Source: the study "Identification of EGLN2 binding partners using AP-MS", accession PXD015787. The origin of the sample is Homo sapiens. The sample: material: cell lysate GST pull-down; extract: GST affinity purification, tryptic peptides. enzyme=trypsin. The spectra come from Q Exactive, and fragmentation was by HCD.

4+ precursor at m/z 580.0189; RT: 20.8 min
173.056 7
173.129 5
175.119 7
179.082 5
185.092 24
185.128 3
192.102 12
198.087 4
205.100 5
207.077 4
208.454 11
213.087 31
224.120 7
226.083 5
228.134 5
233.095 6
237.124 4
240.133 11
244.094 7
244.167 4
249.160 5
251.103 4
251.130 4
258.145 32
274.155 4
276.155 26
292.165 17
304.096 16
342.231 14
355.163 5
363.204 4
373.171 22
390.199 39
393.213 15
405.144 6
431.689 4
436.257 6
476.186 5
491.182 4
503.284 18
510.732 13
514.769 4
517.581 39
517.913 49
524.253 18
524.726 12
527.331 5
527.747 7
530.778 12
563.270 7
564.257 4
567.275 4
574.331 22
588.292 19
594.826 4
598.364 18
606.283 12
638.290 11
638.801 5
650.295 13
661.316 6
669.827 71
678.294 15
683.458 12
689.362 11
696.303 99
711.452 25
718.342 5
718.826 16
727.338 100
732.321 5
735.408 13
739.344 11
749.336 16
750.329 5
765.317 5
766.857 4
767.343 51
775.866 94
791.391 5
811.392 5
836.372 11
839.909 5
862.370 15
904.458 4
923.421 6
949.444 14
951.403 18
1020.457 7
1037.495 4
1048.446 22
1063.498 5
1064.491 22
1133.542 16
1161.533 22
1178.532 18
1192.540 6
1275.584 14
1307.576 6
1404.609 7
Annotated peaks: 173.056 int. GD, 185.092 int. PD-CO, 205.100 int. TM-CO, 213.087 int. PD, 226.083 int. NE-H2O, 228.134 int. LN, 233.095 int. TM, 244.094 int. NE, 258.145 y(2)-H2O, 274.155 b(2)-H2O, 276.155 y(2), 292.165 b(2), 304.096 int. MGD, 373.171 y(3)-NH3, 390.199 y(3), 393.213 b(3), 405.144 int. TMGD, 491.182 int. PDYD, 503.284 y(4), 517.581 y(12)³⁺, 517.913 y(12)³⁺ M+1, 524.253 b(4), 530.778 y(8)²⁺, 563.270 b(5)-H2O, 588.292 y(9)²⁺, 661.316 y(10)-NH3²⁺, 669.827 y(10)²⁺, 678.294 b(6)-H2O, 689.362 y(5), 696.303 b(6), 718.342 y(11)-H2O²⁺, 718.826 y(11)-NH3²⁺, 727.338 y(11)²⁺, 739.344 a(7), 749.336 b(7)-H2O, 766.857 y(12)-H2O²⁺, 767.343 b(7), 775.866 y(12)²⁺, 811.392 y(13)²⁺, 904.458 y(7)
Plausible peptides:
  KYTMGDAPDYDRSQWLNEK | secure
PTMs: none
Chemical formula: C101H149N27O34S
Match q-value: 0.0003